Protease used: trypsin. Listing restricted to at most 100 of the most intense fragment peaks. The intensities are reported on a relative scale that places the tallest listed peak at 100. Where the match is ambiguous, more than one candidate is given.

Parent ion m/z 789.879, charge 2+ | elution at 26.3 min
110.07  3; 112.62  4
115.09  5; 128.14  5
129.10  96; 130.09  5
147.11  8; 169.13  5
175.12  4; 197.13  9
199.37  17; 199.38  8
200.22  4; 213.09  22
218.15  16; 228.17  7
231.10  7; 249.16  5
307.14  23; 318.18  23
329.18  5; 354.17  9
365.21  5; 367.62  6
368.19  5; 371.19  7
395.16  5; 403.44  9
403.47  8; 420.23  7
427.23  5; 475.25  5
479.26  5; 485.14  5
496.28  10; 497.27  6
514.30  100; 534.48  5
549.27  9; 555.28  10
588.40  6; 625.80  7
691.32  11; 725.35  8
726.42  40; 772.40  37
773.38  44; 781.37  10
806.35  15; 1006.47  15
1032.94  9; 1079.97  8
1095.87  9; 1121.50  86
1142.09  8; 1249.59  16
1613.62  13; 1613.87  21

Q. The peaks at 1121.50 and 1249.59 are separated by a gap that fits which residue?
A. Taking the difference yields 128.09, in agreement with lysine (K), residue mass 128.09.

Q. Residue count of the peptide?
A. Residues: 14.

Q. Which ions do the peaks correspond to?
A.
ion	m/z
y1	147.11
y2	218.15
y4	475.25
y6	691.32
y7	806.35
y9	1006.47
y10	1121.50
y11	1249.59
y13++	725.35
b2	231.10
y1-H2O	129.10
y1-NH3	130.09
y3-NH3	329.18
b2-H2O	213.09
b5-H2O	555.28
parent-NH3++	781.37

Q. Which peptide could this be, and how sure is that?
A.
1. ETVKDSLDSEEQAK (secure, 99%)